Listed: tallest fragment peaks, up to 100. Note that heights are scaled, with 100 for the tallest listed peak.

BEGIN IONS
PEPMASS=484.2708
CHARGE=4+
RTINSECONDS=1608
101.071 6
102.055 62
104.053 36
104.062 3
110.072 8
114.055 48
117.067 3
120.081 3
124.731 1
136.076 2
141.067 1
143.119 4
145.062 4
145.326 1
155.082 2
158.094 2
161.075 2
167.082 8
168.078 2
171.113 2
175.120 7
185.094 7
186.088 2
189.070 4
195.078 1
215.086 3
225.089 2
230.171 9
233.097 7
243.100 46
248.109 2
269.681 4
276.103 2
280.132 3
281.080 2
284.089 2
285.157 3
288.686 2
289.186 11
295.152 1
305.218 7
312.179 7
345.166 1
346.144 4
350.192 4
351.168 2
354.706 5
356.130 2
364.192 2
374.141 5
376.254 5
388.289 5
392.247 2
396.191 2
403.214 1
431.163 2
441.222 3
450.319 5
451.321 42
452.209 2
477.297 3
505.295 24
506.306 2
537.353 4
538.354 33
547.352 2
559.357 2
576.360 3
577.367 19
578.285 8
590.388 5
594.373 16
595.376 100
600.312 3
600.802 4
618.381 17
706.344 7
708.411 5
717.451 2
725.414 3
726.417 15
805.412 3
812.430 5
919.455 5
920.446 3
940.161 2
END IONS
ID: (tmtpro)-AELVQGINVQHEHR (0.99)
PTMs: a TMTpro tag on the N-terminus
Elemental formula: C77[13C]7H137N25[15N]2O25
Calculated mass: 1933.0454 Da
Cleavages seen: 11 of 13
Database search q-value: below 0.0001
Protein: Protein FAM135B (Fam135b, Q9DAI6)
Species: Mus musculus
Residues whose order the peaks leave open: Q5-I7
Fragment matches:
101.071 Imm-Q
102.055 Imm-E
110.072 Imm-H
158.094 y1-17
175.120 y1
295.152 y2-17
305.218 intact tag
312.179 y2
345.166 y5-17^2
376.254 b1
403.214 y6^2
441.222 y3
477.297 a2
505.295 b2
578.285 y4
590.388 a3
600.312 y10-18^2
600.802 y10-17^2
618.381 b3
706.344 y5
717.451 b4
805.412 y6
919.455 y7

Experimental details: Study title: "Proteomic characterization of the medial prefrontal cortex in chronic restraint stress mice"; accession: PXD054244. The sample under study is from Mus musculus. The enzyme used for digestion was trypsin. Instrument: Orbitrap Fusion Lumos.